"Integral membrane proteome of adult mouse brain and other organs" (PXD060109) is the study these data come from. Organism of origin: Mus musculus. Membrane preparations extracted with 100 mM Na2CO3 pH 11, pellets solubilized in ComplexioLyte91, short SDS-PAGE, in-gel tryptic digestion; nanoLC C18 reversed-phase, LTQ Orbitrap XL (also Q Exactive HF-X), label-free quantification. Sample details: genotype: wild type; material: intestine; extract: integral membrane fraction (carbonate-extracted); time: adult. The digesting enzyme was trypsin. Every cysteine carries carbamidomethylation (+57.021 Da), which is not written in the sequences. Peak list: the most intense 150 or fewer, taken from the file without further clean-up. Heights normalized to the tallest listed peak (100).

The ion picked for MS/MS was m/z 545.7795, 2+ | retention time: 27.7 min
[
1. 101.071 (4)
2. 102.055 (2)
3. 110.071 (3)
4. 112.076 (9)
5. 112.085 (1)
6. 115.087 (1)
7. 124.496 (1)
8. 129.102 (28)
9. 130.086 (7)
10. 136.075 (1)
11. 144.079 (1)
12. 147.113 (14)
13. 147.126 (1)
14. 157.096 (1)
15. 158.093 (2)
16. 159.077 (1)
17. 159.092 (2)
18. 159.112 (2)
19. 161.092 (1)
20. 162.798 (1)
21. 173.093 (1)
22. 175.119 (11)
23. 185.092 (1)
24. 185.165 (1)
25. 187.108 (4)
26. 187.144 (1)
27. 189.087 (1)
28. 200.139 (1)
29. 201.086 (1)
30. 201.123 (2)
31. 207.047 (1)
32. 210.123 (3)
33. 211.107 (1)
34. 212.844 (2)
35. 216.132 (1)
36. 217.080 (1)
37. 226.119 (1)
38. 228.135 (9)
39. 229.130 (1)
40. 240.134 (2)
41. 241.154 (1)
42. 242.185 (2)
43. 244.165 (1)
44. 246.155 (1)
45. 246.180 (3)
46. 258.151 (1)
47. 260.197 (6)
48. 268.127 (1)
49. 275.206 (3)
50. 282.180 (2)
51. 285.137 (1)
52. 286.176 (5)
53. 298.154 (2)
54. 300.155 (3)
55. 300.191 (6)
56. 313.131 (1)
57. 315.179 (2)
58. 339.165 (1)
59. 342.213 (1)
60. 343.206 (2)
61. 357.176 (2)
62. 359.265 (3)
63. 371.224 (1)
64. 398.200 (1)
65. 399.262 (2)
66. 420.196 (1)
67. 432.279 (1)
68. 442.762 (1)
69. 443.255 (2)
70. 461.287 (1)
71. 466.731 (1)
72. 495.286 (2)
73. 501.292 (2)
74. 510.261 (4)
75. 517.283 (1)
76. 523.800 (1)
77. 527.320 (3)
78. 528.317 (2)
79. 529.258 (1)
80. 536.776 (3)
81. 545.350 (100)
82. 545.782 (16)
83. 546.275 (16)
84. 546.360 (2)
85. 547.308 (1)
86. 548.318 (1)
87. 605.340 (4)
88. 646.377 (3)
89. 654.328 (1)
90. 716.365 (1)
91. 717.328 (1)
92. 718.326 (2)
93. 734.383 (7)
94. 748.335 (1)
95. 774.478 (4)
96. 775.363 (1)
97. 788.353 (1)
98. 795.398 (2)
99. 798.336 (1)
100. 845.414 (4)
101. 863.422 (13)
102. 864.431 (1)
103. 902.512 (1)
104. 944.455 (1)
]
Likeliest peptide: AK[Formyl]EEGSWKK (60%) / [Formyl]-AKEEGSWKK (25%)
The fragments leave the site open.
Protein: Sodium/potassium-transporting ATPase subunit beta-1 (Atp1b1, P14094) | Location: 6-14 | Protein's organism: Mus musculus | Measured neutral mass: 1089.544 Da
Identified fragments, taking the likeliest candidate: y1-H2O+ (129.102), precursor++ (545.782), y1+ (147.113), y7+ (863.422), b2+ (228.135), y1-NH3+ (130.086), y6+ (734.383), y5+ (605.340), y8++ (510.261), y7-H2O+ (845.414), y2+ (275.206), precursor-H2O++ (536.776), b2-H2O+ (210.123), b3+ (357.176), immonium W (159.092), immonium E (102.055), y4+ (548.318), b8+ (944.455), b3-H2O+ (339.165), y6-H2O+ (716.365), a2+ (200.139), y7+ isotope (864.431), b7-H2O+ (798.336), y3+ (461.287), b2-NH3+ (211.107)